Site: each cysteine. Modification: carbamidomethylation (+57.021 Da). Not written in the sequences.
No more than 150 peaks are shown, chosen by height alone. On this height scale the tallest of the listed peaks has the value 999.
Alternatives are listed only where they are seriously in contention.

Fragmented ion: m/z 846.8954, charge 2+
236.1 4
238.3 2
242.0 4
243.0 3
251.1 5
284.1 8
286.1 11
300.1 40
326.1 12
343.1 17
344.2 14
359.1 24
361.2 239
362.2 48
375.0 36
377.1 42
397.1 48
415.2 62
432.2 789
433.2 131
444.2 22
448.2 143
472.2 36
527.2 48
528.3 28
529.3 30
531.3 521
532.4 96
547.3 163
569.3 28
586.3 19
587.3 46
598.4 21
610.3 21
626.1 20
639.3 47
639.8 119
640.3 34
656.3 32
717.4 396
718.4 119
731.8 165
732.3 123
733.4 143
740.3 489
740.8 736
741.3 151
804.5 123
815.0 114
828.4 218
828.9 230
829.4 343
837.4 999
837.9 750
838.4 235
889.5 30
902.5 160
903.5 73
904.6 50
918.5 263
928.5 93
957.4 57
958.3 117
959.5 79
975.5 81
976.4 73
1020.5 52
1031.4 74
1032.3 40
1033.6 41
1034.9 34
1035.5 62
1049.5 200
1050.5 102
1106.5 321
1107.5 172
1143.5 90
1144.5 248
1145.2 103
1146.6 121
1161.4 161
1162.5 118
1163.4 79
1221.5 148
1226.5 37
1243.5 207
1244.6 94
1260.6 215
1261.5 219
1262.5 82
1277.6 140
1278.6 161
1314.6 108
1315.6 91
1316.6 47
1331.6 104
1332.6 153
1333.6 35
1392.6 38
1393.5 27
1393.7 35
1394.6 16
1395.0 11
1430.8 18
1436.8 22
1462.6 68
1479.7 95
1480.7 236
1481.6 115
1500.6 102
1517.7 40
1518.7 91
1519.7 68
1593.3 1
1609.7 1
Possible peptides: {"IVSDGN(deam)GM(ox)NAWVAWR": "strong"}
Theoretical neutral mass: 1691.7726 Da
Matched intensity: 56%
Cleavages seen: 12 of 14
Fragment assignments: 300.1 -> b3, 361.2 -> y2, 362.2 -> y2 iso1, 397.1 -> b4-H2O, 432.2 -> y3, 433.2 -> y3 iso1, 444.2 -> a5, 472.2 -> b5, 531.3 -> y4, 532.4 -> y4 iso1, 569.3 -> b6-H2O, 587.3 -> b6, 639.8 -> y11++, 717.4 -> y5, 718.4 -> y5 iso1, 731.8 -> y13-H2O++, 740.8 -> y13++, 837.9 -> precursor-H2O++, 902.5 -> y7, 903.5 -> y7 iso1, 958.3 -> b10-H2O, 976.4 -> b10, 1049.5 -> y8, 1050.5 -> y8 iso1, 1106.5 -> y9, 1107.5 -> y9 iso1, 1144.5 -> b11-H2O, 1162.5 -> b11, 1163.4 -> b11 iso1, 1221.5 -> y10, 1243.5 -> b12-H2O, 1260.6 -> y11-H2O, 1261.5 -> b12, 1262.5 -> b12 iso1, 1278.6 -> y11, 1314.6 -> b13-H2O, 1332.6 -> b13, 1333.6 -> b13 iso1, 1462.6 -> y13-H2O, 1480.7 -> y13, 1481.6 -> y13 iso1, 1500.6 -> b14-H2O, 1518.7 -> b14, 1519.7 -> b14 iso1

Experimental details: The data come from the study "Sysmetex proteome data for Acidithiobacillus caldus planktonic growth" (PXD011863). Sample source (organism): Acidithiobacillus caldus. The sample: material: planktonic cells. Cleavage enzyme: trypsin. MS used: LTQ Orbitrap Elite. The fragment scans are low resolution (about ±0.5 m/z).